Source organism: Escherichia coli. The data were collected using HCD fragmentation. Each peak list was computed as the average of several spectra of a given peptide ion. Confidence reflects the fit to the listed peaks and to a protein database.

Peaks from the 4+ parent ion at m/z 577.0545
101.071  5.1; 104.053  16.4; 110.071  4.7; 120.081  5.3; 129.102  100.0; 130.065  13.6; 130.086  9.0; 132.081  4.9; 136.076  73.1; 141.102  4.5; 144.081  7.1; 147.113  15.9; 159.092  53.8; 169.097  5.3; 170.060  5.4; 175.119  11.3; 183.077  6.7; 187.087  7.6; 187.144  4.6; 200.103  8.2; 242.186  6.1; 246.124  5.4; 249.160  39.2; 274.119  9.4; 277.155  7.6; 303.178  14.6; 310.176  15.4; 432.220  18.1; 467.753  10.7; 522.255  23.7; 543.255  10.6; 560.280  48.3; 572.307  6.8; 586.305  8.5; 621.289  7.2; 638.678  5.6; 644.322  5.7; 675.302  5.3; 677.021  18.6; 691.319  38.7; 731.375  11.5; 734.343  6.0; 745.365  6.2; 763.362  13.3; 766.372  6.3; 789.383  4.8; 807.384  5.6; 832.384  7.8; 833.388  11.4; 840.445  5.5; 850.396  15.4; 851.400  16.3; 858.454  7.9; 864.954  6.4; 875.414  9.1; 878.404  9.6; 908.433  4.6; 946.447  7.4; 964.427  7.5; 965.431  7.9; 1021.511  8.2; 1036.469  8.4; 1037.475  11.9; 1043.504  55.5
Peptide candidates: {"LYN(deam)GKETITLKPASTDYVYK": "firm"}
Monoisotopic mass: 2304.1889 Da
Matched intensity: 49%
Bonds covered: 13 of 19
Order taken from the database: G4-K5, E6-T7, I8-T9, S14-D16, Y17-V18
Fragment annotation:
101.071  5.1 ?; 104.053  16.4 ?; 110.071  4.7 ?; 120.081  5.3 ?; 129.102  100.0 y1-H2O; 130.065  13.6 ?; 130.086  9.0 y1-NH3; 132.081  4.9 ?; 136.076  73.1 Y immonium; 141.102  4.5 int(PA-CO); 144.081  7.1 ?; 147.113  15.9 y1; 159.092  53.8 ?; 169.097  5.3 int(PA); 170.060  5.4 ?; 175.119  11.3 ?; 183.077  6.7 ?; 187.087  7.6 ?; 187.144  4.6 ?; 200.103  8.2 ?; 242.186  6.1 int(LK); 246.124  5.4 ?; 249.160  39.2 a2; 274.119  9.4 ?; 277.155  7.6 b2; 303.178  14.6 ?; 310.176  15.4 y2; 432.220  18.1 ?; 467.753  10.7 ?; 522.255  23.7 y9++; 543.255  10.6 ?; 560.280  48.3 ?; 572.307  6.8 y4; 586.305  8.5 y10++; 621.289  7.2 ?; 638.678  5.6 y17+++; 644.322  5.7 ?; 675.302  5.3 ?; 677.021  18.6 y18+++; 691.319  38.7 ?; 731.375  11.5 y19+++; 734.343  6.0 ?; 745.365  6.2 ?; 763.362  13.3 ?; 766.372  6.3 ?; 789.383  4.8 b7-H2O; 807.384  5.6 b7; 832.384  7.8 ?; 833.388  11.4 ?; 840.445  5.5 ?; 850.396  15.4 ?; 851.400  16.3 ?; 858.454  7.9 ?; 864.954  6.4 y15++; 875.414  9.1 y7; 878.404  9.6 ?; 908.433  4.6 ?; 946.447  7.4 y8; 964.427  7.5 ?; 965.431  7.9 ?; 1021.511  8.2 b9; 1036.469  8.4 ?; 1037.475  11.9 ?; 1043.504  55.5 y9